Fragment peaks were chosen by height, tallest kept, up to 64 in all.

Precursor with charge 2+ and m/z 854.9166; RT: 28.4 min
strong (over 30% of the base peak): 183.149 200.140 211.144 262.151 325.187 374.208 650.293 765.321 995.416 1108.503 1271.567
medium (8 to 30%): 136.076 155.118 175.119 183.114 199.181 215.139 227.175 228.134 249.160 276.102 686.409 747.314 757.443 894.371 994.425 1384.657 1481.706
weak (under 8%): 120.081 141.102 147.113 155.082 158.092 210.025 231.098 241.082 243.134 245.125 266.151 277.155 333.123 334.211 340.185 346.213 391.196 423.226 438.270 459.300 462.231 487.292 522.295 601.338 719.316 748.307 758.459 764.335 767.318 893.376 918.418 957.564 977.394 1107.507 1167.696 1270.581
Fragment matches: y1+ (175.119), y2+ (262.151), y3+ (391.196), y4+ (462.231), y6+ (650.293), y7+ (765.321), y8+ (894.371), y9+ (995.416), y10+ (1108.503), y11+ (1271.567), y12+ (1384.657), y13+ (1481.706), b2+ (228.134), b3+ (325.187), b4+ (438.270), b5+ (601.338), y1-NH3+ (158.092), y2-NH3+ (245.125), y7-H2O+ (747.314), y7-NH3+ (748.307), y9-H2O+ (977.394), a2+ (200.140), internal LP-CO (183.149), internal LP (211.144), internal IT (215.139), internal TE (231.098), internal IY-CO (249.160), internal IY (277.155), internal PIY (374.208), internal LPIY (487.292), immonium Y (136.076)
Proposed peptide: NLPIYITEN[+0.9840]GMAESR
Probability correct: 99%
Modified residues: deamidation on N9
Error: +2.8 ppm
Matched intensity: 80%
Order not shown by the fragments: N1-L2, G10-M11

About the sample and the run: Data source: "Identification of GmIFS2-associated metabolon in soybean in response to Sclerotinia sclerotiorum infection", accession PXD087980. The sample is from Glycine max. Recorded for this sample: strain: Williams 82; material: stem; genotype: GmIFS2-YFP transgenic; treatment: Sclerotinia sclerotiorum infection; extract: anti-GFP co-immunoprecipitation. Digestion: trypsin. Recorded on Q Exactive.